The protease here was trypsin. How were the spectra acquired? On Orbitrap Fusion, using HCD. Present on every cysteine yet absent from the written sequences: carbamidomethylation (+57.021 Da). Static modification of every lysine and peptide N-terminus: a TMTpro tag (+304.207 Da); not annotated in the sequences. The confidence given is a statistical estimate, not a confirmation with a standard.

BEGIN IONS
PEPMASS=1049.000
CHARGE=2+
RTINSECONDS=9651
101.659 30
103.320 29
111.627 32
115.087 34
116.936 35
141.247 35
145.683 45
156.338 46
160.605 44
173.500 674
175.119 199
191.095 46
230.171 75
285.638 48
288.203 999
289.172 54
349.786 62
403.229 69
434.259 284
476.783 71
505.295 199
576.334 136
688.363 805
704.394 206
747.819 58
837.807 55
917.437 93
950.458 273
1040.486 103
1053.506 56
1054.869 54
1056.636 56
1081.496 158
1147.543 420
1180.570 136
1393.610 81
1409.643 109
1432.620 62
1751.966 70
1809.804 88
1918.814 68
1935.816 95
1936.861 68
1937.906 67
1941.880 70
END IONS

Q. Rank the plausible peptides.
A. EAAQMDMVNDGVEDLR - very strong

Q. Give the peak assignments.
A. y1 (175.119), y2 (288.203), y3 (403.229), b1 (434.259), b2 (505.295), b3 (576.334), y6 (688.363), b4 (704.394), y8 (917.437), b6 (950.458), p-NH3^2+ (1040.486), a7 (1053.506), b7 (1081.496), y10 (1147.543), b8 (1180.570), y12 (1393.610), b10 (1409.643), b14 (1809.804)

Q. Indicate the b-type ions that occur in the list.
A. b1, b2, b3, b4, b6, b7, b8, b10 and b14.

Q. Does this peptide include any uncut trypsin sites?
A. No, none.